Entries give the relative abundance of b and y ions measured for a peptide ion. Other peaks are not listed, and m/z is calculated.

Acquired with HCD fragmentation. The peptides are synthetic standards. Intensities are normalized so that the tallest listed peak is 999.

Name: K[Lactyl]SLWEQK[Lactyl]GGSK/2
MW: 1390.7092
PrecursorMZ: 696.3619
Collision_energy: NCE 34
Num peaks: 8
147.1128 999 y1
348.1878 137 y4
548.3038 220 y5
676.3624 221 y6
805.4050 281 y7
991.4843 480 y8
1104.5684 268 y9
1191.6005 208 y10

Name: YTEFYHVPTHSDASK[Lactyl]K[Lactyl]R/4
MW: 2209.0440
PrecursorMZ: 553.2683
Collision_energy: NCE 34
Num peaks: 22
175.1190 999 y1
265.1183 165 b2
375.2350 115 y2
502.9268 146 y12+++
536.7727 479 y8++
575.3511 167 y3
587.2966 127 y9++
606.3041 106 y14+++
635.8229 860 y10++
649.3183 196 y15+++
662.3832 430 y4
683.0009 204 y16+++
685.3571 324 y11++
733.4203 534 y5
753.8866 119 y12++
835.4183 263 y13++
848.4472 472 y6
908.9525 127 y14++
935.4792 833 y7
1072.5382 98 y8
1173.5858 144 y9
1270.6385 705 y10

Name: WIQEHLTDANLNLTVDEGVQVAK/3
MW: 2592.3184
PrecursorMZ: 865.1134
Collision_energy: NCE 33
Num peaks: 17
147.1128 999 y1
159.1128 150 y3++
218.1499 321 y2
300.1707 168 b2
445.2769 101 y4
694.3307 107 b5
730.4094 147 y7
807.4148 122 b6
845.4363 530 y8
908.4625 118 b7
944.5048 493 y9
1023.4894 133 b8
1045.5524 608 y10
1075.0316 200 b19++
1094.5265 189 b9
1208.5695 367 b10
1435.6964 121 b12

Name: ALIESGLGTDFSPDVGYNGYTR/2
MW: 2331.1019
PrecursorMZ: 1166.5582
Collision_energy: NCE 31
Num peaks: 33
175.1190 713 y1
185.1284 361 b2
276.1666 264 y2
298.2125 148 b3
427.2551 104 b4
439.2299 25 y3
496.2514 284 y4
514.2871 149 b5
571.3086 272 b6
610.2944 559 y5
684.3926 146 b7
741.4141 92 b8
773.3577 154 y6
796.3548 6 y14++
830.3792 999 y7
842.4618 36 b9
909.9183 28 y17++
929.4476 382 y8
957.4888 75 b10
1044.4745 7 y9
1104.5571 140 b11
1141.5272 991 y10
1228.5593 588 y11
1288.6420 71 b13
1375.6277 385 y12
1490.6547 445 y13
1502.7373 12 b15
1591.7023 91 y14
1648.7238 596 y15
1761.8079 70 y16
1818.8293 8 y17
1836.8650 11 b18
1905.8613 58 y18

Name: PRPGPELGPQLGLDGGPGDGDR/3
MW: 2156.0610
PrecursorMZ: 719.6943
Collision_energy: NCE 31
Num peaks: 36
175.1190 469 y1
254.1611 515 b2
290.1459 93 y2
308.6379 239 y6++
317.6690 28 b6++
337.1486 63 y7++
347.1674 252 y3
351.2139 12 b3
402.7218 252 b8++
408.2354 14 b4
451.2481 140 b9++
505.2881 45 b5
508.2256 102 y11++
515.2775 410 b10++
519.2158 108 y5
571.8195 329 b11++
600.3302 19 b12++
616.2686 280 y6
634.3307 208 b6
656.8723 50 b13++
673.2900 144 y7
677.3233 246 y14++
730.3115 999 y8
747.4148 124 b7
804.4363 523 b8
845.3384 728 y9
934.4685 35 b20++
952.4609 39 y20++
958.4225 149 y10
1015.4439 614 y11
1029.5476 84 b10
1128.5280 159 y12
1256.5865 10 y13
1353.6393 38 y14
1410.6608 29 y15
1652.7875 19 y17

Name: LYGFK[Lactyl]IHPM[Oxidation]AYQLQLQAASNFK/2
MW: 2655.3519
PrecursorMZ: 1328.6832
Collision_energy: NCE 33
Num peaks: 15
147.1128 219 y1
277.1547 219 b2
294.1812 666 y2
334.1761 290 b3
408.2242 542 y3
481.2445 276 b4
495.2562 927 y4
566.2933 687 y5
637.3304 802 y6
681.3607 914 b5
765.3890 363 y7
794.4447 228 b6
878.4730 339 y8
931.5036 999 b7
1028.5564 156 b8

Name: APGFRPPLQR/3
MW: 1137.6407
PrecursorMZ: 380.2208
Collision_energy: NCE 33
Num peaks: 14
169.0972 31 b2
175.1190 273 y1
226.1186 18 b3
257.1608 19 y4++
303.1775 34 y2
305.6872 82 y5++
362.2005 32 b7++
383.7378 24 y6++
416.2616 28 y3
457.2720 84 y7++
485.7827 999 y8++
513.3143 72 y4
534.3091 141 y9++
610.3671 385 y5

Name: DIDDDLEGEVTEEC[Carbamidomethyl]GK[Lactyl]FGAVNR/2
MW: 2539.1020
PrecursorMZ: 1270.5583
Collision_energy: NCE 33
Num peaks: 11
175.1190 552 y1
229.1183 675 b2
289.1619 447 y2
344.1452 656 b3
388.2303 393 y3
459.1722 710 b4
459.2674 243 y4
516.2889 837 y5
574.1991 818 b5
663.3573 999 y6
920.4948 579 y8

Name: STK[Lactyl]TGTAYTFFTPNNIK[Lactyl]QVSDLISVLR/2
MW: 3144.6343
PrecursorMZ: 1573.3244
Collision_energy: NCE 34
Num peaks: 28
175.1190 212 y1
288.2030 172 y2
387.2714 89 y3
389.2031 120 b3
474.3035 504 y4
490.2508 135 b4
547.2722 26 b5
587.3875 167 y5
648.3199 49 b6
700.4716 598 y6
719.3570 80 b7
795.3777 36 b14++
815.4985 146 y7
882.4203 33 b8
884.5018 22 y15++
902.5306 539 y8
983.4680 24 b9
1001.5990 314 y9
1129.6576 324 y10
1130.5364 25 b10
1277.6049 23 b11
1329.7737 498 y11
1378.6525 17 b12
1442.8577 112 y12
1556.9006 91 y13
1670.9436 39 y14
1767.9963 999 y15
1869.0439 278 y16

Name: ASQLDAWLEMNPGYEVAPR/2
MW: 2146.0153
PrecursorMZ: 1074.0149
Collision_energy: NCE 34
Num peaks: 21
159.0764 91 b2
175.1190 414 y1
272.1717 344 y2
287.1350 193 b3
343.2088 222 y3
400.2191 118 b4
442.2773 229 y4
515.2460 102 b5
571.3198 186 y5
586.2831 110 b6
772.3624 147 b7
791.4046 145 y7
888.4574 999 y8
1002.5003 407 y9
1133.5408 566 y10
1262.5834 682 y11
1375.6675 692 y12
1561.7468 352 y13
1632.7839 149 y14
1747.8108 153 y15
1860.8949 101 y16